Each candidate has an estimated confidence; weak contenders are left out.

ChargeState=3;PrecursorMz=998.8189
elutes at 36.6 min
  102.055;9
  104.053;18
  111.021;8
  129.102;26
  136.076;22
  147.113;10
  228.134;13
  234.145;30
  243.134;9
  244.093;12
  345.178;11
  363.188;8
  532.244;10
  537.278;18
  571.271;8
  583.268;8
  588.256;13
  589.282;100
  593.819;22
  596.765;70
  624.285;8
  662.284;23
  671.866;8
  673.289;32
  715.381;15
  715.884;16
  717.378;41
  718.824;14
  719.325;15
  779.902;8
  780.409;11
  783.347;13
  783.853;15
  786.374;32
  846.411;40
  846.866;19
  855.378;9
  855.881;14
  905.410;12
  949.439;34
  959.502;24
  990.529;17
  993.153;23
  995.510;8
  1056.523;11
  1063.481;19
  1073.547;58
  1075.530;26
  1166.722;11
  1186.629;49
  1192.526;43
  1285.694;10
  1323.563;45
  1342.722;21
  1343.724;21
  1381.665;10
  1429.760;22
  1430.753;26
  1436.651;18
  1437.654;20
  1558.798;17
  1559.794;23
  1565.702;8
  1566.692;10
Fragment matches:
y1 +K	147.113
y2 +S	234.145
y3 +E	363.188
y5 +PE	589.282
y6 +K	717.378
y8 +LE	959.502
y9 +N	1073.547
y9(2+)	537.278
y10 +I	1186.629
y10(2+)	593.819
y11 +V	1285.694
y12 +G	1342.722
y12(2+)	671.866
y13 +S	1429.760
y13(2+)	715.381
y14 +E	1558.798
y14(2+)	779.902
b6	673.289
b7 +L	786.374
b8 +Y	949.439
b9 +N	1063.481
b9(2+)	532.244
b10 +E	1192.526
b10(2+)	596.765
b11 +M	1323.563
b11(2+)	662.284
b12 +I	1436.651
b12(2+)	718.824
b13 +E	1565.702
b13(2+)	783.347
b15(2+) +SG	855.378
y1-H2O	129.102
y3-H2O	345.178
y5-H2O	571.271
y9-NH3	1056.523
b10-NH3(2+)	588.256
b15-NH3(2+)	846.866
IN internal	228.134
IE internal	243.134
NE internal	244.093
E immonium	102.055
M immonium	104.053
Y immonium	136.076
y13(2+) isotope	715.884
b12(2+) isotope	719.325
y14(2+) isotope	780.409
b13(2+) isotope	783.853
b15(2+) isotope	855.881
y12 isotope	1343.724
y13 isotope	1430.753
b12 isotope	1437.654
y14 isotope	1559.794
b13 isotope	1566.692
Top hit: TREGNDLYNEMIESGVINLEKPEESK - secure, 99%
Chemical formula: C126H204N34O48S; Theoretical neutral mass: 2993.4288 Da; Error: +2.0 ppm; Bonds covered: 18 of 25; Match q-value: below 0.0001

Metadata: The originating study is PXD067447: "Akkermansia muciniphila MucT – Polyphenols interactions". The sample was prepared from Akkermansia muciniphila ATCC BAA-835. The proteins underwent trypsin digestion. MS/MS on Orbitrap Exploris 480, fragmentation by HCD.